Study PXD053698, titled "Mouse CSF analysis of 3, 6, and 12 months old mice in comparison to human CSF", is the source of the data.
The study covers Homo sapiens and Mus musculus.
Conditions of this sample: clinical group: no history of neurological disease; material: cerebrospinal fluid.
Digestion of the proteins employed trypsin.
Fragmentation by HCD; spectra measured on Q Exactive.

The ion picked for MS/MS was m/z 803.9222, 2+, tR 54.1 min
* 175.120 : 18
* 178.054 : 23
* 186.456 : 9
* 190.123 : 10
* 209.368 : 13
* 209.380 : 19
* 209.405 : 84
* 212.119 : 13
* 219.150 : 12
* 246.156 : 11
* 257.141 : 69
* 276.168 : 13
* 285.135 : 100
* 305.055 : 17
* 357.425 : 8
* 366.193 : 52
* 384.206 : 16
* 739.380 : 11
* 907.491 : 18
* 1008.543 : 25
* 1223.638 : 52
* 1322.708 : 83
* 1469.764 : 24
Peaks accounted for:
* 285.135 = b2
* 1322.708 = y12
* 257.141 = a2
* 366.193 = b3-H2O
* 1223.638 = y11
* 1008.543 = y9
* 1469.764 = y13
* 907.491 = y8
* 175.120 = y1
* 384.206 = b3
* 246.156 = y2
Possible sequences:
  HFVSQTTGNLYIAR, firm
Modifications: none
Molecular formula: C72H111N21O21
Precursor mass error: +2.2 ppm
Intensity explained: 67%
Residues the ladder does not order: S4-Q5, T7-I12